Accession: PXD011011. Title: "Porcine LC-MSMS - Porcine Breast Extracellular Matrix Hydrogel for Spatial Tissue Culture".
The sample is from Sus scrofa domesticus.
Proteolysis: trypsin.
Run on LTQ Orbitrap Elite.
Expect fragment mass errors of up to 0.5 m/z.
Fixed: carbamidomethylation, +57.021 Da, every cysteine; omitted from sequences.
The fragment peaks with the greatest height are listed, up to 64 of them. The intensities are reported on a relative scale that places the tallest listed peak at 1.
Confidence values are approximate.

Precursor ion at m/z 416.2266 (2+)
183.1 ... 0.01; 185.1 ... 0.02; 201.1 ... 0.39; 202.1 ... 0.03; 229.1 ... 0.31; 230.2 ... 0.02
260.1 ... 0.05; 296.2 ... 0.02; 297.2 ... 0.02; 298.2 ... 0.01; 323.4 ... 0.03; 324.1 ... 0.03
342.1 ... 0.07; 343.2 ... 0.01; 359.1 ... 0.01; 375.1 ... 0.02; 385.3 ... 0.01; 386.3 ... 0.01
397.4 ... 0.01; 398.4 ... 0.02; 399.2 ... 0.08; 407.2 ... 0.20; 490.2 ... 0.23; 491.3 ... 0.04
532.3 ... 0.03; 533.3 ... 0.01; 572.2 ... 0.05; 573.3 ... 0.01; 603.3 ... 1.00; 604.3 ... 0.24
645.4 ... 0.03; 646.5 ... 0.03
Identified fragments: 260.1: y2; 490.2: y4; 603.3: y5; 229.1: b2; 342.1: b3; 572.2: b5; 324.1: b3-H2O; 201.1: a2; 407.2: p-H2O(2+); 491.3: y4 M+1; 573.3: b5 M+1; 604.3: y5 M+1
Sequence: DLLDDLK, 0.99
Theoretical neutral mass: 830.4385 Da; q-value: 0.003; Measured neutral mass: 830.439 Da; Order taken from the database: D1-L2, L6-K7